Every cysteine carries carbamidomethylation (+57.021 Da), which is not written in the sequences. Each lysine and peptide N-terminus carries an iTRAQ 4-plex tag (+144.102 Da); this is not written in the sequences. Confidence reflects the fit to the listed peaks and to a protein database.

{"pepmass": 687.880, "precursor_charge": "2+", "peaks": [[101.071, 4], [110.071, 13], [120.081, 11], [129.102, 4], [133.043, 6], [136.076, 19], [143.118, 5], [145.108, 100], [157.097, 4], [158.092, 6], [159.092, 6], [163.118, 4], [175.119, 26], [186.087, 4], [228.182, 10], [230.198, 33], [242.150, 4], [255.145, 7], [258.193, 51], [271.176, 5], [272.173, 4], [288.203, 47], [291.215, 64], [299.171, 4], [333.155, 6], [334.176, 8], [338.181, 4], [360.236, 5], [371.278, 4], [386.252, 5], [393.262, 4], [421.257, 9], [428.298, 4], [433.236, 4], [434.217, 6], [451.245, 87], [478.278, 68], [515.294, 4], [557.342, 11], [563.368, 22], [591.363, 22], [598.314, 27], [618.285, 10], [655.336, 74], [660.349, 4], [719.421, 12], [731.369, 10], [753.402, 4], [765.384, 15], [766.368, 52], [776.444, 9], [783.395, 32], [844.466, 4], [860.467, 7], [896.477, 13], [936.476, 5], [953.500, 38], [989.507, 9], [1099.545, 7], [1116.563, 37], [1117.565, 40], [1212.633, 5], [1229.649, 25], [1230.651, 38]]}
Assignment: LYGIQGFCK at M+1
Certainty: fairly confident, 90%
Close rivals: nothing close
Calculated monoisotopic mass: 1372.7417 Da; Bond coverage: 8 of 8; Neutral mass: 1373.745 Da (M+1 peak)
Fragment annotation:
- y1 +K, 291.215
- y2 +C, 451.245
- y3 +F, 598.314
- y4 +G, 655.336
- y5 +Q, 783.395
- y6 +I, 896.477
- y7 +G, 953.500
- y8 +Y, 1116.563
- b1 +L, 258.193
- b2 +Y, 421.257
- b3 +G, 478.278
- b4 +I, 591.363
- b5 +Q, 719.421
- b6 +G, 776.444
- y2-H2O, 433.236
- y2-NH3, 434.217
- y5-NH3, 766.368
- y7-NH3, 936.476
- y8-NH3, 1099.545
- a1, 230.198
- a2, 393.262
- a4, 563.368
- int QG-CO, 158.092
- int QG, 186.087
- int IQ, 242.150
- int GIQ, 299.171
- int QGF, 333.155
- int YGI, 334.176
- immonium Q, 101.071
- immonium F, 120.081
- immonium C(cam), 133.043
- immonium Y, 136.076
- intact tag, 145.108
Likely also present: LQESLMSVAPR, 2+, precursor 687.88. Ions: y1 175.119, y2 272.173, b2 386.252, b3 515.294, y6 660.349, y8 860.467, y9 989.507, y10 1117.565

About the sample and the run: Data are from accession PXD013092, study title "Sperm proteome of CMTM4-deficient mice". Organism: Mus musculus. The proteins had been digested by trypsin. Analysis was carried out on Q Exactive.